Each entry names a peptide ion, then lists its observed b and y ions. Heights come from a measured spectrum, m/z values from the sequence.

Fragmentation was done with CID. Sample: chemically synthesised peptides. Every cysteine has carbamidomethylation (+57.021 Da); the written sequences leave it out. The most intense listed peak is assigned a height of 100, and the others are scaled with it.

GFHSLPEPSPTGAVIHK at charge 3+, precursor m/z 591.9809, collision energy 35
199.132	2	y3++
284.172	2	y2+
342.156	5	b3+
384.687	4	b7++
397.256	3	y3+
411.745	100	y8++
429.188	4	b4+
433.214	12	b8++
455.261	2	y9++
476.730	34	b9++
496.324	4	y4+
503.788	82	y10++
525.256	8	b10++
542.272	24	b5+
567.361	4	y5+
568.309	4	y11++
575.780	6	b11++
604.291	1	b12++
616.835	42	y12++
624.383	14	y6+
639.325	4	b6+
673.377	7	y13++
689.344	2	b14++
716.893	18	y14++
725.430	11	y7+
745.886	3	b15++
768.367	58	b7+
785.423	2	y15++
814.415	12	b16++
822.483	49	y8+
909.515	6	y9+
952.452	34	b9+
1006.568	8	y10+

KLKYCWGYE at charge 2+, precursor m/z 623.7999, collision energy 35
242.186	9	b2+
311.124	19	y2+
347.191	4	b5++
368.145	3	y3+
370.281	16	b3+
440.231	4	b6++
468.742	4	b7++
533.345	13	b4+
550.273	100	b8++
554.225	20	y4+
559.752	14	y8++
693.375	17	b5+
714.255	15	y5+
877.319	17	y6+
879.455	32	b6+
936.476	30	b7+
1005.413	33	y7+
1099.539	18	b8+
1118.498	32	y8+

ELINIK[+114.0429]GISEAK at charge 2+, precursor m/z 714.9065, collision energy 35
218.150	7	y2+
243.134	8	b2+
347.193	7	y3+
356.218	6	b3+
413.245	8	b6++
423.738	2	y7++
434.225	47	y4+
470.261	18	b4+
480.280	10	y8++
498.298	1	b8++
537.301	44	y9++
547.309	8	y5+
583.345	19	b5+
593.843	54	y10++
604.330	100	y6+
606.335	1	b10++
641.854	3	b11++
650.385	5	y11++
825.483	16	b6+
846.468	92	y7+
882.504	2	b7+
959.552	29	y8+
995.588	18	b8+
1073.595	52	y9+
1082.620	4	b9+
1186.679	7	y10+
1211.663	7	b10+
1282.700	6	b11+

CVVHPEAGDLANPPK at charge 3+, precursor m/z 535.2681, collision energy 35
228.134	2	y4++
244.166	7	y2+
260.106	13	b2+
263.653	1	y5++
320.195	3	y6++
341.218	33	y3+
359.175	6	b3+
361.668	16	b6++
377.708	8	y7++
397.187	13	b7++
406.219	9	y8++
425.697	8	b8++
441.738	3	y9++
455.261	15	y4+
483.211	19	b9++
496.234	33	b4+
506.259	3	y10++
526.298	89	y5+
539.753	3	b10++
554.785	100	y11++
575.271	8	b11++
593.286	1	b5+
623.315	19	y12++
632.293	6	b12++
639.382	21	y6+
672.849	98	y13++
680.819	8	b13++
722.329	12	b6+
729.346	11	b14++
754.409	9	y7+
793.366	8	b7+
811.431	13	y8+
850.388	3	b8+
882.468	19	y9+
965.415	14	b9+
1011.511	1	y10+
1108.563	16	y11+

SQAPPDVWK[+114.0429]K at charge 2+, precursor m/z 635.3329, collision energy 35
216.098	15	b2+
287.135	22	b3+
384.188	1	b4+
389.251	4	y2+
443.743	2	y6++
492.269	100	y7++
527.788	43	y8++
575.330	9	y3+
591.817	1	y9++
596.267	3	b6+
674.398	5	y4+
695.336	4	b7+
881.415	2	b8+
886.478	9	y6+
983.531	64	y7+
1054.568	23	y8+
1123.553	5	b9+

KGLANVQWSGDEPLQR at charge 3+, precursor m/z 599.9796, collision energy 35
175.119	3	y1+
242.648	2	b5++
257.161	16	y4++
292.182	2	b6++
299.208	3	b3+
303.178	5	y2+
321.682	2	y5++
356.211	7	b7++
370.245	8	b4+
379.196	3	y6++
407.706	7	y7++
416.262	8	y3+
449.251	18	b8++
451.222	25	y8++
484.288	30	b5+
492.767	46	b9++
513.314	100	y4+
521.277	19	b10++
544.262	48	y9++
578.791	31	b11++
583.356	23	b6+
608.291	2	y10++
642.357	22	y5+
643.312	72	b12++
657.826	4	y11++
691.839	4	b13++
711.415	50	b7+
714.847	5	y12++
748.381	6	b14++
750.365	4	y13++
757.384	28	y6+
806.908	4	y14++
812.410	19	b15++
814.405	67	y7+
835.418	4	y15++
897.494	17	b8+
901.437	24	y8+
984.526	8	b9+
1041.548	3	b10+
1087.517	5	y9+
1156.575	1	b11+
1285.617	5	b12+

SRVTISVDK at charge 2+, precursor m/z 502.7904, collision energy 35
147.113	6	y1+
244.140	10	b2+
262.140	34	y2+
322.690	1	b6++
343.209	2	b3+
361.208	7	y3+
444.257	6	b4+
448.240	17	y4+
459.274	1	y8++
557.341	21	b5+
561.324	5	y5+
644.373	25	b6+
662.372	7	y6+
743.441	64	b7+
761.440	14	y7+
858.468	100	b8+

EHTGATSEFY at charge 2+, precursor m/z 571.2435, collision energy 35
182.081	37	y1+
267.109	2	b2+
329.150	53	y2+
407.172	8	b8++
425.178	1	b4+
458.192	14	y3+
480.707	49	b9++
496.215	11	b5+
545.224	12	y4+
597.263	13	b6+
646.272	7	y5+
684.295	8	b7+
774.330	1	y7+
813.337	69	b8+
875.378	3	y8+
960.406	100	b9+

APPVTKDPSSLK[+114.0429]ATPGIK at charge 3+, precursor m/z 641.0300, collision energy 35
260.197	1	y2+
266.150	2	b3+
365.218	2	b4+
414.271	6	y4+
466.266	3	b5+
471.293	4	y8++
515.319	7	y5+
547.298	5	b11++
558.325	5	y10++
586.356	10	y6+
594.361	12	b6+
606.851	69	y11++
664.364	3	y12++
668.367	7	b12++
703.886	6	b13++
709.388	24	b7+
728.412	4	y13++
754.409	6	b14++
778.936	12	y14++
802.936	1	b15++
806.441	2	b8+
828.494	11	y7+
831.446	3	b16++
876.996	100	y16++
887.989	6	b17++
893.473	2	b9+
925.523	3	y17++
980.505	2	b10+
1093.589	1	b11+
1212.695	2	y11+

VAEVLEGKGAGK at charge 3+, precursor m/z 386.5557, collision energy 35
171.113	12	b2+
259.158	4	y6++
300.155	3	b3+
323.680	2	y7++
380.222	6	y8++
399.224	1	b4+
429.756	12	y9++
494.277	100	y10++
512.308	2	b5+
517.309	3	y6+
529.796	67	y11++
646.352	1	y7+

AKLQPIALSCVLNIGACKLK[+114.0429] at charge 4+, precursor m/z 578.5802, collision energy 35
187.624	1	y2++
200.139	3	b2+
245.139	1	y5+++
261.156	8	y1+
269.671	2	b5++
301.841	1	y7+++
313.223	2	b3+
326.213	19	b6++
331.686	5	y4++
339.855	1	y8+++
361.732	11	b7++
367.205	8	y5++
374.240	6	y2+
377.550	1	y9+++
395.716	14	y6++
410.573	5	y10+++
418.274	24	b8++
441.282	15	b4+
452.258	9	y7++
461.790	19	b9++
463.916	16	y11+++
492.927	41	y12+++
502.335	9	y3+
509.279	15	y8++
530.622	41	y13+++
538.335	8	b5+
541.805	14	b10++
554.301	19	y14+++
565.821	36	y9++
591.339	13	b11++
591.995	9	y15+++
615.355	46	y10++
624.346	51	y16+++
646.694	5	b18+++
647.881	12	b12++
651.419	10	b6+
662.365	19	y4+
667.032	5	y17+++
684.388	6	b19+++
695.371	86	y11++
704.903	24	b13++
722.456	24	b7+
733.403	21	y5+
738.887	100	y12++
747.425	6	y19+++
761.445	12	b14++
789.955	8	b15++
790.424	20	y6+
795.429	31	y13++
825.474	4	b16++
830.947	59	y14++
835.540	14	b8+
887.489	2	y15++
903.508	2	y7+
905.489	3	b17++
922.572	3	b9+
936.016	2	y16++
969.537	2	b18++
1000.045	1	y17++

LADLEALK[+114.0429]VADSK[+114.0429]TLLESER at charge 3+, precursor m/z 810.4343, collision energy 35
260.622	2	y4++
300.155	14	b3+
304.162	2	y2+
373.706	2	y6++
391.194	22	y3+
413.239	10	b4+
424.230	1	y7++
484.774	8	b8++
520.236	32	y4+
534.308	3	b9++
542.282	15	b5+
545.299	13	y8++
569.827	4	b10++
588.815	28	y9++
613.319	21	b6+
627.340	3	b11++
633.320	56	y5+
646.328	32	y10++
681.847	33	y11++
726.403	28	b7+
731.381	53	y12++
746.404	46	y6+
791.925	66	b13++
842.449	12	b14++
847.452	44	y7+
852.450	47	y13++
898.991	23	b15++
908.992	32	y14++
944.510	96	y15++
955.533	13	b16++
968.541	23	b8+
1009.032	100	y16++
1020.055	3	b17++
1063.571	5	b18++
1065.574	28	y17++
1067.609	20	b9+
1089.590	6	y8+
1123.087	34	y18++
1128.092	4	b19++
1138.647	24	b10+
1158.606	14	y19++
1176.622	8	y9+
1253.674	15	b11+
1291.649	7	y10+
1340.706	4	b12+
1362.686	5	y11+

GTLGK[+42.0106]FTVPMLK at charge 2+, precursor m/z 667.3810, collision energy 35
260.197	2	y2+
329.182	1	b4+
391.237	1	y3+
488.290	100	y4+
499.287	9	b5+
503.294	2	y8++
531.804	4	y9++
537.786	2	b10++
587.359	13	y5+
588.346	19	y10++
594.328	1	b11++
638.870	13	y11++
646.356	8	b6+
688.406	17	y6+
747.404	4	b7+
835.475	38	y7+
846.472	38	b8+
943.525	1	b9+
1005.580	4	y8+
1062.602	10	y9+
1074.565	3	b10+
1187.649	12	b11+